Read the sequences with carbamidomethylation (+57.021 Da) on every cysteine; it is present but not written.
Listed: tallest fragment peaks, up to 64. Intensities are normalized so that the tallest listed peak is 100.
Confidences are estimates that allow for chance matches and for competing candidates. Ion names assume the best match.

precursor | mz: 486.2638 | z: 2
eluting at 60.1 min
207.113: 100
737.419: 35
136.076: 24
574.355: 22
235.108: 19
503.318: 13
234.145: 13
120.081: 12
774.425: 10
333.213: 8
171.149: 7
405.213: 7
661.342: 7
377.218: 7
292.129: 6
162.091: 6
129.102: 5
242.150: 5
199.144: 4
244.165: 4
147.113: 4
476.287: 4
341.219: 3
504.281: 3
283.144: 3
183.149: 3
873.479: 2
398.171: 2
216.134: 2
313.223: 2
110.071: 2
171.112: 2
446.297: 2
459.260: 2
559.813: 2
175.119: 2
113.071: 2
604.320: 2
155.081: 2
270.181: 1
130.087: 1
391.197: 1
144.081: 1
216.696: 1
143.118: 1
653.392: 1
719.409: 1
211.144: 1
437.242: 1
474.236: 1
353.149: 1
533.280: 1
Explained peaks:
207.113,a2
737.419,y7
136.076,Imm-Y
574.355,y6
235.108,b2
503.318,y5
234.145,y2
120.081,Imm-F
333.213,y3
405.213,int(YAGL)
292.129,int(YAG)
129.102,y1-18
242.150,int(AGL)
147.113,y1
341.219,int(AGLV)
398.171,b3
216.134,y2-18
171.112,int(GL)
446.297,y4
270.181,int(GLV)
130.087,y1-17
143.118,int(GL-28)
719.409,y7-18
Sequences that fit:
* SFYAGLVSK - firm, 99%
PTMs: none
Precursor mass error: +0.7 ppm
Share of listed intensity explained: 77%
Bond coverage: 7 of 8
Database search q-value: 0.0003
Probable co-eluting peptide: VVLGAATWR (2+, m/z 486.79): y1 175.119, b2 199.144, y4 533.280, y5 604.320, y6 661.342, y7 774.425

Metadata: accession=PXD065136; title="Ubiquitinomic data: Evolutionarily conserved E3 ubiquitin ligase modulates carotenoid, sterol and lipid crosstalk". The sample material stems from Phaffia rhodozyma. Sample conditions: strain: CBS 6938; material: cells; time: 12 h culture; extract: K-ε-GG ubiquitin remnant peptide enrichment. Proteins were cut into peptides with trypsin. MS2 spectra: HCD, acquired on Q Exactive HF-X.